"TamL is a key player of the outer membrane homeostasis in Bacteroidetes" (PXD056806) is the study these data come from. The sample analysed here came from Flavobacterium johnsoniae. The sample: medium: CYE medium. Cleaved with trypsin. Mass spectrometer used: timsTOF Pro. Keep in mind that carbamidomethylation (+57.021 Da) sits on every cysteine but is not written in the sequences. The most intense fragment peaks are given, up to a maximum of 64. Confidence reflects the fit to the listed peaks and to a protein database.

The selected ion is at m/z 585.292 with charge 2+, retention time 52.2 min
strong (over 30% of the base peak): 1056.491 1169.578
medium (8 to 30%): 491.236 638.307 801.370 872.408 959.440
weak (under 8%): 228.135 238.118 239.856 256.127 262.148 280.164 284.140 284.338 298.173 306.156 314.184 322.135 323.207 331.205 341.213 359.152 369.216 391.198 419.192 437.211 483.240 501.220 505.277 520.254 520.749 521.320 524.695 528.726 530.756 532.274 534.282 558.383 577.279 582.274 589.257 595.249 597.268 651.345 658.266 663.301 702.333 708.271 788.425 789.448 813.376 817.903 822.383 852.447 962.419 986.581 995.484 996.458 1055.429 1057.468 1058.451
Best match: LPSAYFCGVR
How sure: 0.99
Elemental formula: C53H80N14O14S; Bond coverage: 7 of 9; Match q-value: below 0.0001; Neutral mass: 1168.569 Da; Order taken from the database: G8-R10
Peak identities:
331.205,y3
491.236,y4
638.307,y5
801.370,y6
872.408,y7
959.440,y8
1056.491,y9
298.173,b3
369.216,b4
532.274,b5
314.184,y3-NH3
280.164,b3-H2O
1169.578,prec
238.118,internal PSA-H2O
256.127,internal PSA
419.192,internal PSAY